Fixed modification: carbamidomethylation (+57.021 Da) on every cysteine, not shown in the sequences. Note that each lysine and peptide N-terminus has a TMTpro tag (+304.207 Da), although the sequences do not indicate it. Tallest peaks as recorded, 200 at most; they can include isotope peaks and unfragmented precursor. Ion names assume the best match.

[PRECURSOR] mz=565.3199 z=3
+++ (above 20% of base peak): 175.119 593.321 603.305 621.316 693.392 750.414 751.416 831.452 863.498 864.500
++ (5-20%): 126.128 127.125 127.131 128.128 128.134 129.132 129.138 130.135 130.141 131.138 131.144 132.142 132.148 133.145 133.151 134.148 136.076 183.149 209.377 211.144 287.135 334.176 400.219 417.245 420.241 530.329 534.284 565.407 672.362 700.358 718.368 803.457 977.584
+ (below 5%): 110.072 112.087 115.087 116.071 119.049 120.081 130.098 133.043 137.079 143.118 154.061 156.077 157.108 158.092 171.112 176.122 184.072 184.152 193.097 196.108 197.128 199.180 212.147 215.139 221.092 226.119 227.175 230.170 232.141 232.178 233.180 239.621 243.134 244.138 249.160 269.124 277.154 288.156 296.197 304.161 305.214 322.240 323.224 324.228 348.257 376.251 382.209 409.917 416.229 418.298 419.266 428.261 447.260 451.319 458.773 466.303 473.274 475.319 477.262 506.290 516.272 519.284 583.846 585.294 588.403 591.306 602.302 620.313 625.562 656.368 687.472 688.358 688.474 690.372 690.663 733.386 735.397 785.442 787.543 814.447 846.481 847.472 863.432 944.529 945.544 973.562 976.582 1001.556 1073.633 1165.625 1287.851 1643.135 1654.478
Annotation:
| m/z | ion |
|---|---|
| 175.119 | y_1 |
| 304.161 | y_2 |
| 417.245 | y_3 |
| 530.329 | y_4 |
| 693.392 | y_5 |
| 750.414 | y_6 |
| 863.498 | y_7 |
| 976.582 | y_8 |
| 1073.633 | y_9 |
| 420.241 | b_1 |
| 477.262 | b_2 |
| 534.284 | b_3 |
| 621.316 | b_4 |
| 718.368 | b_5 |
| 831.452 | b_6 |
| 944.529 | b_7 |
| 1001.556 | b_8 |
| 157.108 | y_1-H2O |
| 158.092 | y_1-NH3 |
| 287.135 | y_2-NH3 |
| 400.219 | y_3-NH3 |
| 733.386 | y_6-NH3 |
| 516.272 | b_3-H2O |
| 603.305 | b_4-H2O |
| 700.358 | b_5-H2O |
| 506.290 | a_3 |
| 593.321 | a_4 |
| 690.372 | a_5 |
| 803.457 | a_6 |
| 973.562 | a_8 |
| 847.472 | parent(2+) |
| 143.118 | int. LG-CO |
| 171.112 | int. LG |
| 183.149 | int. PI-CO |
| 193.097 | int. GY-CO |
| 199.180 | int. IL-CO |
| 211.144 | int. PI |
| 215.139 | int. IE-CO |
| 221.092 | int. GY |
| 227.175 | int. IL |
| 243.134 | int. IE |
| 249.160 | int. YI-CO |
| 277.154 | int. YI |
| 324.228 | int. PIL |
| 334.176 | int. LGY |
| 447.260 | int. ILGY |
| 519.284 | int. YIIE |
| 112.087 | imm. R-NH3 |
| 136.076 | imm. Y |
| 305.214 | tag ion |
| 126.128 | tag reporter |
| 127.125 | tag reporter |
| 127.131 | tag reporter |
| 128.128 | tag reporter |
| 128.134 | tag reporter |
| 129.132 | tag reporter |
| 129.138 | tag reporter |
| 130.135 | tag reporter |
| 130.141 | tag reporter |
| 131.138 | tag reporter |
| 131.144 | tag reporter |
| 132.142 | tag reporter |
| 132.148 | tag reporter |
| 133.145 | tag reporter |
| 133.151 | tag reporter |
| 134.148 | tag reporter |
| 137.079 | imm. Y M+1 |
| 176.122 | y_1 M+1 |
| 184.152 | int. PI-CO M+1 |
| 212.147 | int. PI M+1 |
| 244.138 | int. IE M+1 |
Interpretation: DGGSPILGYIIER (0.99)
Modified residues: only the fixed ones; Chemical formula: C70[13C]7H125N17[15N]2O23; Calculated monoisotopic mass: 1692.9371 Da; Precursor error: +0.4 ppm; Intensity explained: 77%; Backbone bonds with an ion: 12 of 12; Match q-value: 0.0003; From protein: Titin (TTN, A0A9F5I8Y1); Residues: 12610-12622; Neutral mass: 1692.938 Da; Order not shown by the fragments: none

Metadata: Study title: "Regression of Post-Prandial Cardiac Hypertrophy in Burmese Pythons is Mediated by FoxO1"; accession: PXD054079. Sample source (organism): Python bivittatus. Experimental condition: material: heart ventricle tissue; mixed: pooled feeding timepoints (TMT multiplex). The proteins underwent trypsin digestion. Data were collected on Q Exactive HF-X. Where isotope peaks gave a fragment's charge, it was converted to its singly charged m/z.